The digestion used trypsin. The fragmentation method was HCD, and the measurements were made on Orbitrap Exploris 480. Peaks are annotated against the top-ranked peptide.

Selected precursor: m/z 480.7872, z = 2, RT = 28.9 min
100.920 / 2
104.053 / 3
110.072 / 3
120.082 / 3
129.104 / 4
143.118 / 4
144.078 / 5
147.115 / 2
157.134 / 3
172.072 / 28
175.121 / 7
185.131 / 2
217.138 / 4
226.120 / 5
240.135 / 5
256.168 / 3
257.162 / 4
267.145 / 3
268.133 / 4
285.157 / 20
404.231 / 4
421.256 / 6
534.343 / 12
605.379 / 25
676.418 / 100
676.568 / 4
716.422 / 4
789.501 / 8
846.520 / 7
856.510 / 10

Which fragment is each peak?
175.121 y1 +R
421.256 y3 +FV
534.343 y4 +I
605.379 y5 +A
676.418 y6 +A
789.501 y7 +I
846.520 y8 +G
172.072 b2 +NG
285.157 b3 +I
404.231 y3-NH3
267.145 b3-H2O
268.133 b3-NH3
144.078 a2
257.162 a3
157.134 int(IA-CO)
185.131 int(IA)
256.168 int(IAA)
120.082 imm. F

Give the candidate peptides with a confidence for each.
#1 NGIAAIFVR, 0.99

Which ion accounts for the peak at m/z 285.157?
At m/z 285.157: b3, corresponding to the first 3 residues (NGI), charge 1+.